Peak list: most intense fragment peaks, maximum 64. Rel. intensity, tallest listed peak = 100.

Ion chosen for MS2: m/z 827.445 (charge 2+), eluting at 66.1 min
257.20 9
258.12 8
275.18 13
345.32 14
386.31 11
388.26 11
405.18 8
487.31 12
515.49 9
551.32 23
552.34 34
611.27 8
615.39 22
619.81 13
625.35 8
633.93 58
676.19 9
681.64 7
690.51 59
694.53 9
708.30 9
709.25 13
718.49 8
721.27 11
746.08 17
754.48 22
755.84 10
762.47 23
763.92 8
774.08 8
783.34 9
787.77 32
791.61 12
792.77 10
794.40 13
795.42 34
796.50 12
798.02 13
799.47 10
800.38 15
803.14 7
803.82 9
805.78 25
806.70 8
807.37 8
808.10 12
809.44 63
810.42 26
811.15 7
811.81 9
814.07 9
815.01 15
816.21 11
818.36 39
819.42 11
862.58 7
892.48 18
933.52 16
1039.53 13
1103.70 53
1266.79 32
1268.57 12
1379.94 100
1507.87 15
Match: (tmt)-GVTQFGNK(ac)YIQQ - firm, 99%
Formula: C72[13C]4H117N18[15N]O22 | Calculated monoisotopic mass: 1652.8725 Da | Protein match: Cleavage and polyadenylation specificity factor subunit 5 (NUDT21, O43809) | Species: Homo sapiens | Order not shown by the fragments: G1-V2, G6-N7
Marked peaks: 257.20 y2-H2O, 275.18 y2, 386.31 b2, 388.26 y3, 487.31 b3, 551.32 y4, 552.34 b8^2+, 615.39 b4, 633.93 b9^2+, 690.51 b10^2+, 721.27 y5, 754.48 b11^2+, 762.47 b5, 818.36 prec-H2O^2+, 892.48 y7, 933.52 b7, 1039.53 y8, 1103.70 b8, 1266.79 b9, 1268.57 y10, 1379.94 b10, 1507.87 b11

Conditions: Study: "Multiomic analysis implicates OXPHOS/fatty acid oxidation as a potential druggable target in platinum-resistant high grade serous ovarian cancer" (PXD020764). Material from Homo sapiens was analysed. Proteolysis: trypsin. Instrument: Orbitrap Fusion; fragmentation: CID. Expect fragment mass errors of up to 0.5 m/z.